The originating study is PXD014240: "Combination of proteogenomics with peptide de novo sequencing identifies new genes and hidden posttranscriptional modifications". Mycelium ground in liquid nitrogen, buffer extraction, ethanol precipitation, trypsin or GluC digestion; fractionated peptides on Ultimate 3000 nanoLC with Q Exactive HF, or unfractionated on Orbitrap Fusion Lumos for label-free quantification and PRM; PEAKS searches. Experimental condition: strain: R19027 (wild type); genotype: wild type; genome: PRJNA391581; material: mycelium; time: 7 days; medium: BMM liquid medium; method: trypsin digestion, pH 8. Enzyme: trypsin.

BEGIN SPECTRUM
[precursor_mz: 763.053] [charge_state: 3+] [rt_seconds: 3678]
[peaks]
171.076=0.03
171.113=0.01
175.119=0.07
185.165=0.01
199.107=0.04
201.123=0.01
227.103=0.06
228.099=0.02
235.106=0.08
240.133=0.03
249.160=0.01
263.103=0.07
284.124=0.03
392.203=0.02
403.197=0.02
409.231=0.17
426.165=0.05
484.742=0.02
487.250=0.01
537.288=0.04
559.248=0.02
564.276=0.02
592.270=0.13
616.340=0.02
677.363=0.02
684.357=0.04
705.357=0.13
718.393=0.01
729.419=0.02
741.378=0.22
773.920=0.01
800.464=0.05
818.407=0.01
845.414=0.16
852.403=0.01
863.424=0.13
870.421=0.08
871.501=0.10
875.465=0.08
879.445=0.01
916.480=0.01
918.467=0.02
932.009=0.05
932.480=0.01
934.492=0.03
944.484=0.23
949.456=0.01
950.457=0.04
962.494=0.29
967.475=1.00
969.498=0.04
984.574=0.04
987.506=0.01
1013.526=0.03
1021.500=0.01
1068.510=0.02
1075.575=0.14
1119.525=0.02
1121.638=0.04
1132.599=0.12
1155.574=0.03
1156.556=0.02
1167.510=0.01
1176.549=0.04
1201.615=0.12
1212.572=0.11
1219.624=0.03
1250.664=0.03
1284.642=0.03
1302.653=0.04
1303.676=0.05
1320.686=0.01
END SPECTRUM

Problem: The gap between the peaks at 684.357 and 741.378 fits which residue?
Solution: Observed 57.021, residue mass 57.021, matched to glycine (G).

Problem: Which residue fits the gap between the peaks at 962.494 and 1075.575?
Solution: For a gap of 113.081, the match is leucine or isoleucine (L/I), with residue mass 113.084.

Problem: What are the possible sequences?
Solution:
  [Gln->pyro-Glu]-QTLEHIGTVIGSTPEGFQPHR (very strong, 99%)

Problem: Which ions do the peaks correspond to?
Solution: [(175.119, "y1"), (409.231, "y3"), (537.288, "y4"), (684.357, "y5"), (741.378, "y6"), (870.421, "y7"), (967.475, "y8"), (1068.510, "y9"), (1212.572, "y11"), (592.270, "b5"), (705.357, "b6"), (863.424, "b8"), (962.494, "b9"), (1075.575, "b10"), (1132.599, "b11"), (1219.624, "b12"), (1320.686, "b13"), (392.203, "y3-NH3"), (852.403, "y7-H2O"), (949.456, "y8-H2O"), (950.457, "y8-NH3"), (845.414, "b8-H2O"), (944.484, "b9-H2O"), (1201.615, "b12-H2O"), (564.276, "a5"), (677.363, "a6"), (934.492, "a9"), (171.113, "IG internal"), (199.107, "TP internal"), (201.123, "TV internal"), (227.103, "PE internal"), (284.124, "PEG internal"), (559.248, "PEGFQ internal")]

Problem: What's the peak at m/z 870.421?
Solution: The m/z 870.421 peak is y7, meaning the last 7 residues (EGFQPHR), charge 1+.

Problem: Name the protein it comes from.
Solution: Transketolase-like pyrimidine-binding domain-containing protein (SMACR_04160, A0A8S8ZP83), residues 48 to 68.

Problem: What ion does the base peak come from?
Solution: The annotation at m/z 967.475 is y8, which stands for the last 8 residues (PEGFQPHR), charge 1+.